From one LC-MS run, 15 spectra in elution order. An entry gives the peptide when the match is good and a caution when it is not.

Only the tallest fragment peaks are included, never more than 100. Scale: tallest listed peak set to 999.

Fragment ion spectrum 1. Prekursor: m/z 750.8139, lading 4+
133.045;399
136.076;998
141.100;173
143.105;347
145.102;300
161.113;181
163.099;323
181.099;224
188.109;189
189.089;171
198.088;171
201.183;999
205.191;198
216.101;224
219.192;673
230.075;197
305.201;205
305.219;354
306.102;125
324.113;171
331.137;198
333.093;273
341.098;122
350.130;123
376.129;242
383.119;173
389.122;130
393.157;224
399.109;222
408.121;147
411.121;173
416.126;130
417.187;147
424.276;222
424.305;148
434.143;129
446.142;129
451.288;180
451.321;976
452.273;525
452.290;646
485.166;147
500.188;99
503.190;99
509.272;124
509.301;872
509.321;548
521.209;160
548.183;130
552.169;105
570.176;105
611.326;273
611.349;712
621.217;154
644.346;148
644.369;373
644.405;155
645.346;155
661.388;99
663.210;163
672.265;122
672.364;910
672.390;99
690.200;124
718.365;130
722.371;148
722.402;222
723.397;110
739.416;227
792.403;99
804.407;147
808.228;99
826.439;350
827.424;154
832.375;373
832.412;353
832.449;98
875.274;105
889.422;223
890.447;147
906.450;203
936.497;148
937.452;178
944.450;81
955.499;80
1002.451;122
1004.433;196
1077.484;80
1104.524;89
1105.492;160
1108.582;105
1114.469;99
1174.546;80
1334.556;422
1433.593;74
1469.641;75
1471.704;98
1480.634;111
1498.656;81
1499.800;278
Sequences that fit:
1. (itraq8)-FGYC(cam)GN(deam)TNDYC(cam)GDGC(cam)QSQC(cam)K(itraq8) | 95%
Share of listed intensity explained: 36% | Bond coverage: 12 of 19 | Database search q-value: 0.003 | Precursor neutral mass: 2999.226 Da | Order taken from the database: N8-D9, Y10-Q16
Marked peaks:
mz,ion
451.321,y1
611.349,y2
739.416,y3
826.439,y4
452.273,b1
509.301,b2
672.364,b3
832.412,b4
889.422,b5
1004.433,b6
1105.492,b7
1334.556,b9
722.371,y3-NH3
936.497,y5-H2O
644.369,a3
230.075,int GDG
376.129,int C(cam)QS
133.045,imm(C(cam))
136.076,imm(Y)

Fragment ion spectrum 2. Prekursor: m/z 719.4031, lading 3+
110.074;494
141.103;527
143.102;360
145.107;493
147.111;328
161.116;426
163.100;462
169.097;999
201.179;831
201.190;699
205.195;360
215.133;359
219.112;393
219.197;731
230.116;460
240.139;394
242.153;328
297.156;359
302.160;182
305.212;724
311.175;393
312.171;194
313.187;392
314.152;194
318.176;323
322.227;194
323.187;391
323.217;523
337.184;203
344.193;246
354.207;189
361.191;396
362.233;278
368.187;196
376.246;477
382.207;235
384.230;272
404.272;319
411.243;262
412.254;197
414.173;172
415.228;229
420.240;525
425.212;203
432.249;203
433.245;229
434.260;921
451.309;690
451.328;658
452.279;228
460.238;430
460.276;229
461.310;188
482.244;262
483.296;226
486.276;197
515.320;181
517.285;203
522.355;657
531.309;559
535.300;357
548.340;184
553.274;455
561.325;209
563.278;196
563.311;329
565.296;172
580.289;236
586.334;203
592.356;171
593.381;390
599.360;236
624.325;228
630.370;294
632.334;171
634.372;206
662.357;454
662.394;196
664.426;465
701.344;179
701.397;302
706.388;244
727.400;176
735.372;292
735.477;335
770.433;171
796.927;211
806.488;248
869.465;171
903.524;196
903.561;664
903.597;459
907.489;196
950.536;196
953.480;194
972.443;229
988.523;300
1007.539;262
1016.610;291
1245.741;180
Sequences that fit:
1. FAVAAVAAPAAGAGGAPAAAAAK(itraq8) | 90%
Share of listed intensity explained: 15% | Bond coverage: 10 of 22 | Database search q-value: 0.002 | Species: Arachis hypogaea | Precursor neutral mass: 2155.187 Da | Order taken from the database: F1-A2, A4-A7, P9-A16, A22-K23
Marked peaks:
mz,ion
522.355,y2
593.381,y3
664.426,y4
735.477,y5
806.488,y6
903.561,y7
452.279,y7^2
219.112,b2
318.176,b3
630.370,b7
701.397,b8
305.212,tag ion

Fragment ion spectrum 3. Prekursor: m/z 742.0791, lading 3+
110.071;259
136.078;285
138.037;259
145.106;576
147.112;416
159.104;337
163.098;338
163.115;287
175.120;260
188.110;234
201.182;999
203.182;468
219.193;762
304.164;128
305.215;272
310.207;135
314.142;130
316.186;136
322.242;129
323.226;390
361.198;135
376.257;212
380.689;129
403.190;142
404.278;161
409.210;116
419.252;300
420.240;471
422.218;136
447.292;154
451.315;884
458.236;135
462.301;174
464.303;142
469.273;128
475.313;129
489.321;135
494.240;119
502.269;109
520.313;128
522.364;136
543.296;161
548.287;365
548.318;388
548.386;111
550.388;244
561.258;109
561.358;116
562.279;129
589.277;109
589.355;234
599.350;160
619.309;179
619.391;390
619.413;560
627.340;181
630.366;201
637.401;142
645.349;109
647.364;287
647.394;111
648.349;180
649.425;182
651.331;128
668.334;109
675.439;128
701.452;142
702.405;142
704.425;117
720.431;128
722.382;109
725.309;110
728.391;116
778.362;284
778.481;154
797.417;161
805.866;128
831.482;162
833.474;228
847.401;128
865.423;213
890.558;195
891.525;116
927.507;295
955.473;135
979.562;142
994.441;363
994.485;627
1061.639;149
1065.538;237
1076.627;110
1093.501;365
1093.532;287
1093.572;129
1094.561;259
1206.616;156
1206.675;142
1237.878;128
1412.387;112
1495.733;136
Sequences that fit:
1. (itraq8)-N(deam)QTESEVIQGTLPAK(itraq8) | 75%
Precursor neutral mass: 2223.215 Da
Marked peaks:
mz,ion
451.315,y1
522.364,y2
619.413,y3
310.207,y3^2
890.558,y6
420.240,b1
865.423,b5
1093.532,b7
1206.616,b8
847.401,b5-H2O
520.313,a2
1065.538,a7
305.215,tag ion

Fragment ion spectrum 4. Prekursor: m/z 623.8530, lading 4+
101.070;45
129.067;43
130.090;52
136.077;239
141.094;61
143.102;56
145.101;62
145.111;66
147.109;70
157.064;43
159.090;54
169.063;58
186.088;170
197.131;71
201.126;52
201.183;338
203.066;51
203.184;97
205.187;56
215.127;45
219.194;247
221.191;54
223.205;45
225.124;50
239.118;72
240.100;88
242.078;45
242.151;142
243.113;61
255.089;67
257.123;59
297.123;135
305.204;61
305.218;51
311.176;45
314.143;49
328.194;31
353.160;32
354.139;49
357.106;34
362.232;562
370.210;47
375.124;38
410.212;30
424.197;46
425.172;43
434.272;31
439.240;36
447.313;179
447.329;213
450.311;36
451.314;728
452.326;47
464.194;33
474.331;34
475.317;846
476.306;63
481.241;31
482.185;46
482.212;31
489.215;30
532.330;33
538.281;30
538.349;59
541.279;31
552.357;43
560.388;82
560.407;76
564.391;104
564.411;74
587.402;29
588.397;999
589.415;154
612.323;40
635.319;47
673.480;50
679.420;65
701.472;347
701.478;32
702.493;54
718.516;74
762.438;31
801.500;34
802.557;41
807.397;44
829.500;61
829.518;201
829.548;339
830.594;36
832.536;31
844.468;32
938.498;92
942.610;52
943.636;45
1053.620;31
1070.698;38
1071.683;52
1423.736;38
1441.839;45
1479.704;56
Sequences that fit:
1. (itraq8)-GLLLQIQQGQGIGSDDIK(itraq8) isolated at M+1 | 30%
2. (itraq8)-GLLLQIQQGQ(deam)GIGSDDIK(itraq8) | 20%
3. (itraq8)-GLLLQIQQ(deam)GQGIGSDDIK(itraq8) | 20%
4. (itraq8)-GLLLQIQ(deam)QGQGIGSDDIK(itraq8) | 15%
Precursor neutral mass: 2491.383 Da (M+1 peak)
Marked peaks (best match):
mz,ion
451.314,y1
564.411,y2
679.420,y3
938.498,y6
362.232,b1
475.317,b2
588.397,b3
701.478,b4
829.548,b5
942.610,b6
1070.698,b7
447.329,a2
560.407,a3
203.066,int SD
257.123,int QQ
314.143,int QQG
101.070,imm(Q)

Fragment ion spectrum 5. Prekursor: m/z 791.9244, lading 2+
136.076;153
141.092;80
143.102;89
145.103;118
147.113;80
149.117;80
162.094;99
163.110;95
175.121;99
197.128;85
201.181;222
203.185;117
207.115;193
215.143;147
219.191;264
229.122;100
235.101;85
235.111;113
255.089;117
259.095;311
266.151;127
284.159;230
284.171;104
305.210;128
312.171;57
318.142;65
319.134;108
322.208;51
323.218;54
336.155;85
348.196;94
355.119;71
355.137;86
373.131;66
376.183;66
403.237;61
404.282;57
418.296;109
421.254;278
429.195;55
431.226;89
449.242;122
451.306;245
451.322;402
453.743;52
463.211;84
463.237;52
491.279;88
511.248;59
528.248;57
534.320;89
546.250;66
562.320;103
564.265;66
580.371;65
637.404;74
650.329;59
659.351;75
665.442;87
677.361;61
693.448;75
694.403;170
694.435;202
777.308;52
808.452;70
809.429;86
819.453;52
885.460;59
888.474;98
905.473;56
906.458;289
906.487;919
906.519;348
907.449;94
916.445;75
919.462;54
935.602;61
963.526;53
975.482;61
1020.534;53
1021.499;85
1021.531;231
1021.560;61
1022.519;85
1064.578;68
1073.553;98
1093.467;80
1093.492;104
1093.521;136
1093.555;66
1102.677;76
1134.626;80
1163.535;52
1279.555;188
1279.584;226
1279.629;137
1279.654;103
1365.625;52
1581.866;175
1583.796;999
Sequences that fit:
1. ITSFLDPDGWK(itraq8) | 99%
Share of listed intensity explained: 24% | Bond coverage: 7 of 10 | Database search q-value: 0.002 | Precursor neutral mass: 1581.834 Da | Order taken from the database: I1-T2, S3-F4, P7-D8
Marked peaks:
mz,ion
451.322,y1
637.404,y2
694.435,y3
906.487,y5
1021.531,y6
1134.626,y7
215.143,b2
449.242,b4
562.320,b5
677.361,b6
888.474,y5-H2O
197.128,b2-H2O
284.159,b3-H2O
431.226,b4-H2O
659.351,b6-H2O
348.196,int SFL

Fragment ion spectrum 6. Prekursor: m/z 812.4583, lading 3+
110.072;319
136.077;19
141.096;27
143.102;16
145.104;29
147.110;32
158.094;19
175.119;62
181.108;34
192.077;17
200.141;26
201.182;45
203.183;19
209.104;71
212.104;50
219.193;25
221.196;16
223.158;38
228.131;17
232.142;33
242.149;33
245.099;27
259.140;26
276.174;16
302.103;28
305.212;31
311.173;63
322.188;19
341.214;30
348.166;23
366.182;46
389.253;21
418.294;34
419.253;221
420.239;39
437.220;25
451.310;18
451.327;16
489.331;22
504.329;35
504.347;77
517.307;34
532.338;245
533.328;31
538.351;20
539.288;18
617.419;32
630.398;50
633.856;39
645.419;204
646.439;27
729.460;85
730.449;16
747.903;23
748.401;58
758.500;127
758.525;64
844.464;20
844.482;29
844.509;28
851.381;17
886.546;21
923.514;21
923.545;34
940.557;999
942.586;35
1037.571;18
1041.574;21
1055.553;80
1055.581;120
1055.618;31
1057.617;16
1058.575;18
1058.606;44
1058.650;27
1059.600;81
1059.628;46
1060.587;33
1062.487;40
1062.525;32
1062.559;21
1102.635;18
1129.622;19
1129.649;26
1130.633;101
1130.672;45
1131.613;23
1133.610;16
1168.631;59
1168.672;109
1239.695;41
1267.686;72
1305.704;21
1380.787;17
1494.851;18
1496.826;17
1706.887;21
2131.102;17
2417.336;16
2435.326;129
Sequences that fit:
1. (itraq8)-NLILQ(deam)GDAHIDPNVLQLTR | 65%
2. (itraq8)-NLILQGDAHIDPNVLQLTR isolated at M+1 | 25%
The extra dalton could be deamidation or an isotope peak.
Precursor neutral mass: 2434.353 Da
Marked peaks (best match):
mz,ion
175.119,y1
389.253,y3
517.307,y4
630.398,y5
729.460,y6
940.557,y8
1055.581,y9
1168.672,y10
1305.704,y11
419.253,b1
532.338,b2
645.419,b3
758.500,b4
1059.600,b7
1130.633,b8
1267.686,b9
1380.787,b10
748.401,b11^2
1706.887,b13
158.094,y1-NH3
259.140,y2-NH3
923.545,y8-NH3
1037.571,y9-H2O
1041.574,b7-H2O
504.347,a2
617.419,a3
1102.635,a8
1239.695,a9
181.108,int AH-CO
209.104,int AH
212.104,int PN
242.149,int LQ
322.188,int AHI
110.072,imm(H)
305.212,tag ion

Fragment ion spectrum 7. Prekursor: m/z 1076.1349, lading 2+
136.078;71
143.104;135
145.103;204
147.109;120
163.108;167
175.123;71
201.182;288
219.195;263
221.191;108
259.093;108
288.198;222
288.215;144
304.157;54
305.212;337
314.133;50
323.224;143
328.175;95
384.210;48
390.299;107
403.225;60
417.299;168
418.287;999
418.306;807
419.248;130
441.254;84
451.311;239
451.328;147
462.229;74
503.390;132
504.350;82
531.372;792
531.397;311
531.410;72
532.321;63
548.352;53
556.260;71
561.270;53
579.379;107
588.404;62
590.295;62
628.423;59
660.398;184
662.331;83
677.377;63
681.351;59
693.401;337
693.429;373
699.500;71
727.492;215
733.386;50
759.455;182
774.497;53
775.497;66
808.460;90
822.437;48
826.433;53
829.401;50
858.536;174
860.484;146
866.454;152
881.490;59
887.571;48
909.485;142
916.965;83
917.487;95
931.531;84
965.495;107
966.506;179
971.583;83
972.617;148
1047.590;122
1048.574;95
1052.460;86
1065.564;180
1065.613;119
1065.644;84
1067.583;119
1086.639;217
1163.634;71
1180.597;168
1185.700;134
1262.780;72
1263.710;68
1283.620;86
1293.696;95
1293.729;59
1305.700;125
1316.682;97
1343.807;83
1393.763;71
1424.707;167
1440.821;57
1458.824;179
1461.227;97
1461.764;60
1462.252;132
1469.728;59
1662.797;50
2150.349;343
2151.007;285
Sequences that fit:
1. (itraq8)-ILPVMLDVGTN(deam)NQK(itraq8) | 85%
Share of listed intensity explained: 39% | Bond coverage: 13 of 13 | Precursor neutral mass: 2150.255 Da | Order taken from the database: none
Marked peaks:
mz,ion
451.311,y1
579.379,y2
693.429,y3
808.460,y4
909.485,y5
966.506,y6
1065.564,y7
1180.597,y8
1293.696,y9
1424.707,y10
418.287,b1
531.372,b2
628.423,b3
727.492,b4
858.536,b5
1086.639,b7
1185.700,b8
1343.807,b10
1458.824,b11
1047.590,y7-H2O
1048.574,y7-NH3
1440.821,b11-H2O
390.299,a1
503.390,a2
699.500,a4
1067.583,prec-NH3^2
305.212,tag ion

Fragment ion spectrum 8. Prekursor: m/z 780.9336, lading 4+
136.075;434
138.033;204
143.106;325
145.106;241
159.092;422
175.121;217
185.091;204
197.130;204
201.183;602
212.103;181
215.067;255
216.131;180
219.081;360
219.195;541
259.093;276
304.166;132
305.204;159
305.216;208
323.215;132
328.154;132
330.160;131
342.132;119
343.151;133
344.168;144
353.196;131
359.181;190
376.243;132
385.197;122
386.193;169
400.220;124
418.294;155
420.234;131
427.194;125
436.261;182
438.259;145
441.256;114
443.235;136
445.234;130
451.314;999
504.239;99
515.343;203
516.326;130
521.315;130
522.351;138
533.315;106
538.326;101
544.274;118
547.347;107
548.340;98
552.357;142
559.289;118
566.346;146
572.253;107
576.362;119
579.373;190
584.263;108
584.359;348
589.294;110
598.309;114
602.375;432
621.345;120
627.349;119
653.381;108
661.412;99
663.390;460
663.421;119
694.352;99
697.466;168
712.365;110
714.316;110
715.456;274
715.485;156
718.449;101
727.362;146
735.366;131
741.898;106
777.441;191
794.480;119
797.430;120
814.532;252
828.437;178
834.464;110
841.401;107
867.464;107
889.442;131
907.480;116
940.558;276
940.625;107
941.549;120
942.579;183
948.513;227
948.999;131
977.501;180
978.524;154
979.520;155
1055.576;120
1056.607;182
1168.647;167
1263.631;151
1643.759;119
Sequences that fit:
1. (itraq8)-PISIVGSTGSIGTQTLDIVAENPDK(itraq8) | 90%
Share of listed intensity explained: 24% | Bond coverage: 9 of 24 | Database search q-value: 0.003 | Precursor neutral mass: 3119.705 Da | Order taken from the database: P1-I2, G6-V19, A20-E21
Marked peaks:
mz,ion
451.314,y1
566.346,y2
663.390,y3
777.441,y4
977.501,y6
515.343,b2
602.375,b3
715.456,b4
814.532,b5
548.340,y2-H2O
889.442,y5-NH3
445.234,y5-NH3^2
584.359,b3-H2O
697.466,b4-H2O
940.558,b7-H2O
330.160,int TLD

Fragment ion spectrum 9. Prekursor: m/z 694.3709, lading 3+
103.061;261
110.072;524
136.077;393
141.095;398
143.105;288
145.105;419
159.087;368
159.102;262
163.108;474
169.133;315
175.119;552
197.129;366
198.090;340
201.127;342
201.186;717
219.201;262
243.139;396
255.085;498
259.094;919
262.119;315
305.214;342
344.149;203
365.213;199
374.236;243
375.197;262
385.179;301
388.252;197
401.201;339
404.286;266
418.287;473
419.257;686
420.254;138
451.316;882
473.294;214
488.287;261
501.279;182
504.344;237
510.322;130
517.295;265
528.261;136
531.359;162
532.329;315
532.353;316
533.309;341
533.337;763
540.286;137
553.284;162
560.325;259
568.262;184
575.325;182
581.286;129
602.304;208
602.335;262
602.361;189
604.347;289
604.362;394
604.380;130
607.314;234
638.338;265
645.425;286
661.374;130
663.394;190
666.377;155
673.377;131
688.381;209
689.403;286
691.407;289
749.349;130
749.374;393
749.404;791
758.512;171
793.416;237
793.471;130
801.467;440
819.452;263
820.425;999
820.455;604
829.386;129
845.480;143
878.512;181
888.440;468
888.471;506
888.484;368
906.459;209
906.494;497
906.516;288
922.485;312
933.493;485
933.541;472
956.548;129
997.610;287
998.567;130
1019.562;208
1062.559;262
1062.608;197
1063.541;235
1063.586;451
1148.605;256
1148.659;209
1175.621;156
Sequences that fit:
1. (itraq8)-LN(deam)ASQSLELAFNIAER | 98%
Share of listed intensity explained: 20% | Bond coverage: 11 of 15 | Precursor neutral mass: 2080.091 Da | Order taken from the database: L1-A3, S4-Q5, A14-E15
Marked peaks:
mz,ion
175.119,y1
375.197,y3
488.287,y4
602.335,y5
749.404,y6
820.425,y7
1062.559,y9
1175.621,y10
604.362,b3
819.452,b5
906.494,b6
1019.562,b7
1148.605,b8
673.377,b4-H2O
888.471,b6-H2O
688.381,prec-H2O^3
305.214,tag ion

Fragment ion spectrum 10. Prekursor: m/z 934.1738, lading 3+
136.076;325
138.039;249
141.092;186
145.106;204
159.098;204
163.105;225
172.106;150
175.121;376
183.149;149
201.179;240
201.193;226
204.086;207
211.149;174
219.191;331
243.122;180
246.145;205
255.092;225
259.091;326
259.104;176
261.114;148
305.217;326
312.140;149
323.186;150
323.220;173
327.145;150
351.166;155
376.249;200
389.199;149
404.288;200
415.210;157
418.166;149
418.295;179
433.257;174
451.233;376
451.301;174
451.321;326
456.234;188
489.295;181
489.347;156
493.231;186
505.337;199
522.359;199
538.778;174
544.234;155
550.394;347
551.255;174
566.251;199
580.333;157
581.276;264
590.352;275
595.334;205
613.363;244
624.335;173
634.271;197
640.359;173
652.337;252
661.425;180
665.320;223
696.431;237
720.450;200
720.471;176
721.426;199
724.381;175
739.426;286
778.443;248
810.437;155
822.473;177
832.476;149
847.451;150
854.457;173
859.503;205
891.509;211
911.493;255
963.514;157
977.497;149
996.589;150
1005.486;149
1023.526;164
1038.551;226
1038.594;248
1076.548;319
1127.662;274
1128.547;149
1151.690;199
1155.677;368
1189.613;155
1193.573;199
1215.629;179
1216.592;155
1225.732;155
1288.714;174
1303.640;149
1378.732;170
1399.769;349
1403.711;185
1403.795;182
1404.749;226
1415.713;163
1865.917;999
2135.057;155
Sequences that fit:
1. (itraq8)-SEMPLDVLVC(cam)NAAVYLPTAK(itraq8) isolated at M+1 | 45%
2. (itraq8)-SEMPLDVLVC(cam)N(deam)AAVYLPTAK(itraq8) | 25%
The extra dalton could be deamidation or an isotope peak.
Precursor neutral mass: 2799.500 Da (M+1 peak)
Marked peaks (best match):
mz,ion
451.321,y1
522.359,y2
720.450,y4
996.589,y6
652.337,b3
977.497,b6
1076.548,b7
1288.714,b9
505.337,y2-NH3
624.335,a3
136.076,imm(Y)

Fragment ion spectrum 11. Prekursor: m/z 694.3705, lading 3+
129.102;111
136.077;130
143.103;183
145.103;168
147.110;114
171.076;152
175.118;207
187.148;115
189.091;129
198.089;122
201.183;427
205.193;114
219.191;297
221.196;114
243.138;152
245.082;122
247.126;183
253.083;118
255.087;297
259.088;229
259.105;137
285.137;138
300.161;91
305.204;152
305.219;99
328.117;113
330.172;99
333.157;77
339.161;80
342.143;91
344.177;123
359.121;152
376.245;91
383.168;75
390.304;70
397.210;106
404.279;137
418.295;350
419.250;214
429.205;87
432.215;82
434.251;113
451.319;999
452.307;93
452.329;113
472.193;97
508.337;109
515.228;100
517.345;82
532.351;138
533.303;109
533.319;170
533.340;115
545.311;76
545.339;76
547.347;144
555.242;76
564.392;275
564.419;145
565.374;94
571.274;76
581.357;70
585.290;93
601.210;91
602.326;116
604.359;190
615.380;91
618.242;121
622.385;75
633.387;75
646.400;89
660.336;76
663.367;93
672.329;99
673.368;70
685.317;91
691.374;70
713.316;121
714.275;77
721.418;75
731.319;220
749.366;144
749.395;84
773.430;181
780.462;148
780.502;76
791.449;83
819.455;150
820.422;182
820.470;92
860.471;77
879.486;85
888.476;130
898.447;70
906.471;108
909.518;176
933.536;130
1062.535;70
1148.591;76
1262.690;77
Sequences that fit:
1. (itraq8)-LN(deam)ASQSLELAFNIAER | 90%
Share of listed intensity explained: 16% | Bond coverage: 10 of 15 | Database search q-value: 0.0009 | Precursor neutral mass: 2080.090 Da | Order taken from the database: S4-Q5, L7-E8, N12-E15
Marked peaks:
mz,ion
175.118,y1
602.326,y5
749.395,y6
820.422,y7
1262.690,y11
418.295,b1
533.319,b2
604.359,b3
819.455,b5
906.471,b6
1148.591,b8
585.290,y5-NH3
888.476,b6-H2O
390.304,a1
791.449,a5

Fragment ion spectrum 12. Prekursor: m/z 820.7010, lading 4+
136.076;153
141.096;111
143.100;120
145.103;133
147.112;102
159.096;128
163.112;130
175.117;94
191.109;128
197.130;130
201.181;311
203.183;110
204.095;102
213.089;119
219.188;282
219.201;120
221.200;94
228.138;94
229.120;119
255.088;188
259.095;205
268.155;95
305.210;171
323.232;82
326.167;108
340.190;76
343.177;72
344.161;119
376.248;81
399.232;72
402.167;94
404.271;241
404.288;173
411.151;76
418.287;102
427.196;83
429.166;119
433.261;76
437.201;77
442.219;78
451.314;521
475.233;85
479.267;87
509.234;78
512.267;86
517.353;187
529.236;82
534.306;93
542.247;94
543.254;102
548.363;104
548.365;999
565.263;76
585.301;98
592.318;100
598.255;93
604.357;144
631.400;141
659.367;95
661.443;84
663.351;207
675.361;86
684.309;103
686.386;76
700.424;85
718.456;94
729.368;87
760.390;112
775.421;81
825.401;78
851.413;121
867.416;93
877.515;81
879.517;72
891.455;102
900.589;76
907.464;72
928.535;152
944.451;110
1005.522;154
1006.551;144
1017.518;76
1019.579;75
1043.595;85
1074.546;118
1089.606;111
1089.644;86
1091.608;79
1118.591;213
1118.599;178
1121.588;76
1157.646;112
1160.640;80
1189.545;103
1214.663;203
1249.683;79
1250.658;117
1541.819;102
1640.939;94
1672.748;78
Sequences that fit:
1. (itraq8)-VINSPIDNGADGIAFFIAAPDSEIPK(itraq8) | 90%
Share of listed intensity explained: 25% | Bond coverage: 12 of 25 | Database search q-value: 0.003 | Precursor neutral mass: 3278.775 Da | Order taken from the database: S4-D7, A10-A18, P20-D21, S22-E23
Marked peaks:
mz,ion
451.314,y1
548.365,y2
661.443,y3
877.515,y5
1089.606,y7
1160.640,y8
404.288,b1
517.353,b2
631.400,b3
1043.595,b7
1157.646,b8
1214.663,b9
700.424,b4-H2O
326.167,int PID
305.210,tag ion

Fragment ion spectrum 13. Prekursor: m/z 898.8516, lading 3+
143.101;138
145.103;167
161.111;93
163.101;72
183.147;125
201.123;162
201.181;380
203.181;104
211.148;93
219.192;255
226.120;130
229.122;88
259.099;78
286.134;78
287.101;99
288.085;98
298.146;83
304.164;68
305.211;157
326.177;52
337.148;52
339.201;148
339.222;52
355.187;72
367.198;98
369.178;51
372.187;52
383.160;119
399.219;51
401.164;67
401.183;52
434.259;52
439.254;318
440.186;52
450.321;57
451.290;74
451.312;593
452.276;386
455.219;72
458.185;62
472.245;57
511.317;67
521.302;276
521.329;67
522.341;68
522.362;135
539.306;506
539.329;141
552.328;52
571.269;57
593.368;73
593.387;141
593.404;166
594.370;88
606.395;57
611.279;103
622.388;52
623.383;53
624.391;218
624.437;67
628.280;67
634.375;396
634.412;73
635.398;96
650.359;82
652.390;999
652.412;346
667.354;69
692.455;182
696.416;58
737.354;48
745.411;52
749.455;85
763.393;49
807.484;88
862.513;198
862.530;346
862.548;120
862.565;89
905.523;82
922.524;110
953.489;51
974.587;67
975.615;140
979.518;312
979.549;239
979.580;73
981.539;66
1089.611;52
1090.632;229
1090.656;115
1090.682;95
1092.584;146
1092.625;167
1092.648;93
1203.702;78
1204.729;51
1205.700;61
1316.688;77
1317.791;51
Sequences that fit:
1. (itraq8)-FSIPIIDLNN(deam)GIIGDDVAAK(itraq8) | 65%
2. (itraq8)-FSIPIIDLN(deam)NGIIGDDVAAK(itraq8) | 15%
3. (itraq8)-FSIPIIDLNNGIIGDDVAAK(itraq8) isolated at M+1 | 5%
The extra dalton could be deamidation or an isotope peak.
Species: Arachis hypogaea | Precursor neutral mass: 2693.533 Da
Marked peaks (best match):
mz,ion
451.312,y1
522.362,y2
593.387,y3
692.455,y4
807.484,y5
922.524,y6
979.549,y7
1092.625,y8
1205.700,y9
452.276,b1
539.306,b2
652.390,b3
749.455,b4
862.530,b5
975.615,b6
1090.656,b7
1317.791,b9
521.302,b2-H2O
634.375,b3-H2O
511.317,a2
624.391,a3
201.123,int SI
399.219,int N(deam)GII
401.164,int IGDD
439.254,int PIID
458.185,int DLNN(deam)
305.211,tag ion

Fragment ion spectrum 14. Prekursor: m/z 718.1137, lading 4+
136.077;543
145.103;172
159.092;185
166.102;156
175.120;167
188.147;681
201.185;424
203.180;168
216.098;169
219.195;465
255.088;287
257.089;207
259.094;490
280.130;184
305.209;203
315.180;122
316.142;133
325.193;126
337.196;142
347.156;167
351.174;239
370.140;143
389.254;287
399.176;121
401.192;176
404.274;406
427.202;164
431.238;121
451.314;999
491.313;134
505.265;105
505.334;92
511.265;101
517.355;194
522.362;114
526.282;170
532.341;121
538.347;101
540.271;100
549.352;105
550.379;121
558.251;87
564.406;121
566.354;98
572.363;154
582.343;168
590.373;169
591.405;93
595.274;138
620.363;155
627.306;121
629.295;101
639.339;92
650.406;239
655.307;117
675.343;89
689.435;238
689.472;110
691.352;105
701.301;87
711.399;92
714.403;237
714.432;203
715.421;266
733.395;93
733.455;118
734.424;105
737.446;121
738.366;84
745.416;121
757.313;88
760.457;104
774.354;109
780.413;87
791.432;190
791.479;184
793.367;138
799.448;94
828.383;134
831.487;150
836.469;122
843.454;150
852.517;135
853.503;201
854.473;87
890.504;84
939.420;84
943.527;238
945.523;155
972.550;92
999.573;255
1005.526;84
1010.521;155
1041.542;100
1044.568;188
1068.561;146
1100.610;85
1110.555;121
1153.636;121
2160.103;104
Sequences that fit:
1. (itraq8)-VSVVYFYETN(deam)FDSAVEPLDTIR | 45%
2. (itraq8)-VSVVYFYETNFDSAVEPLDTIR isolated at M+1 | 45%
The extra dalton could be deamidation or an isotope peak.
Species: Arachis hypogaea | Precursor neutral mass: 2868.426 Da
Marked peaks (best match):
mz,ion
175.120,y1
389.254,y3
714.403,y6
843.454,y7
1100.610,y10
404.274,b1
491.313,b2
590.373,b3
852.517,b5
999.573,b6
572.363,b3-H2O
136.077,imm(Y)

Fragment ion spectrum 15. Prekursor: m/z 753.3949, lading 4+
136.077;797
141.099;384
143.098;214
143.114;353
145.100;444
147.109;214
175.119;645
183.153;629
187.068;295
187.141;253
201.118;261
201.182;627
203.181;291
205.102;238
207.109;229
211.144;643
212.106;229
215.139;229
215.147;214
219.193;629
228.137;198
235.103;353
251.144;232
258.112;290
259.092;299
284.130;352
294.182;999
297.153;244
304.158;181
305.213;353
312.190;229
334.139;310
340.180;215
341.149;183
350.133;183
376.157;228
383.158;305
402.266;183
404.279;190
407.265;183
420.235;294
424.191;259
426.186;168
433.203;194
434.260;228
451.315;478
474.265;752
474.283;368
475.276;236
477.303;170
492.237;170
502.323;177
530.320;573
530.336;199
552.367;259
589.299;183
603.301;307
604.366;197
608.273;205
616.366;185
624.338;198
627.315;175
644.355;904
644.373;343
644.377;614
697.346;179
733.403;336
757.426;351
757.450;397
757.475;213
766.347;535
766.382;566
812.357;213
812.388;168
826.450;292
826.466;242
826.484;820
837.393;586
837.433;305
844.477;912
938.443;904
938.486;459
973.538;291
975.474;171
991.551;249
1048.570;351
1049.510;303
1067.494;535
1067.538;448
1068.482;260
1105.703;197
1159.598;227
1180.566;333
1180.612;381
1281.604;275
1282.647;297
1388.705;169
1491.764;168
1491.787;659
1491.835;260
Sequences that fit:
1. (itraq8)-PQNLSFGEAASLPLTIETAYEGLER | 99%
Share of listed intensity explained: 35% | Bond coverage: 16 of 24 | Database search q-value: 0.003 | Precursor neutral mass: 3009.550 Da | Order taken from the database: E8-L12, P13-T15, T18-A19, G22-L23
Marked peaks:
mz,ion
175.119,y1
304.158,y2
474.265,y4
603.301,y5
766.382,y6
938.443,y8
1067.494,y9
1180.566,y10
1491.764,y13
402.266,b1
530.320,b2
644.373,b3
757.450,b4
844.477,b5
991.551,b6
1048.570,b7
1049.510,y9-H2O
837.433,y15-H2O^2
826.466,b5-H2O
973.538,b6-H2O
1159.598,b8-H2O
1388.705,b11-H2O
502.323,a2
616.366,a3
294.182,int PLT-H2O
312.190,int PLT
334.139,int FGE
350.133,int YEG
136.077,imm(Y)
305.213,tag ion

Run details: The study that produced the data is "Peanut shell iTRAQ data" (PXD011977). The origin of the sample is Arachis hypogaea. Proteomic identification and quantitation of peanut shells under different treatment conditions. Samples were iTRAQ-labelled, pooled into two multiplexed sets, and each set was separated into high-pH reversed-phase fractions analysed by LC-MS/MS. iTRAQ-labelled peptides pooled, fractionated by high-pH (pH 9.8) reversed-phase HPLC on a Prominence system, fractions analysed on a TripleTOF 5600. Experimental condition: run type: fraction series; material: shell; extract: high-pH reversed-phase peptide fraction; itraq channels: mixed treatment conditions. The proteins were cleaved with trypsin. Acquisition was done on TripleTOF 5600.